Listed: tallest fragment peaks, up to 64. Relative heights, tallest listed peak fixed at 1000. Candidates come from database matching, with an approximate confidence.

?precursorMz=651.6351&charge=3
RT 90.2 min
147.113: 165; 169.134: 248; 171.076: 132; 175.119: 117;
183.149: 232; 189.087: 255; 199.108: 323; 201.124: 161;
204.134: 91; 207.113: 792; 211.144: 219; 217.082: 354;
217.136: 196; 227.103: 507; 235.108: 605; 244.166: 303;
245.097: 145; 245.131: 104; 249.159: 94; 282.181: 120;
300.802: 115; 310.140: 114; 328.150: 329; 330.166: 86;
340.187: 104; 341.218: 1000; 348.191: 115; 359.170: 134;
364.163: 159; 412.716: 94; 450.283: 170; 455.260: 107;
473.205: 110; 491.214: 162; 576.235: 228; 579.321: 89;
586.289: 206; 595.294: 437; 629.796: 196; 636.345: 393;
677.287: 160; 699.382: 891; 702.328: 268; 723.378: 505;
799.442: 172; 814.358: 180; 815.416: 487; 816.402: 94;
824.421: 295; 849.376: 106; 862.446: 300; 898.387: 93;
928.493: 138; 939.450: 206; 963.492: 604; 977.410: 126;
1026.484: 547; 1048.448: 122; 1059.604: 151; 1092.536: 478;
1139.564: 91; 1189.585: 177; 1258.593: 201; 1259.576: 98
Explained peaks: 147.113 y1; 204.134 y2; 364.163 y3; 576.235 y5; 677.287 y6; 814.358 y7; 977.410 y8; 1048.448 y9; 1258.593 y11; 629.796 y11^2; 235.108 b2; 348.191 b3; 1139.564 b10; 1259.576 b11-NH3; 207.113 a2; 282.181 PLA internal; 340.187 Q(deam)PL internal
Shortlist:
#1 AYLMSQ(deam)PLAYHTPDC(cam)GK, 80%
#2 AYLMSQPLAYHTPDC(cam)GK at M+1, 15%

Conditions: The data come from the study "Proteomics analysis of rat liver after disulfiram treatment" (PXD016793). The origin of the sample is Rattus norvegicus. The sample: strain: Sprague-Dawley; material: liver; treatment: none (standard diet alone); dose: 0 mg/kg body weight; medium: standard diet; time: 12 weeks. Digest: trypsin. MS instrument: Q Exactive | fragmentation: HCD.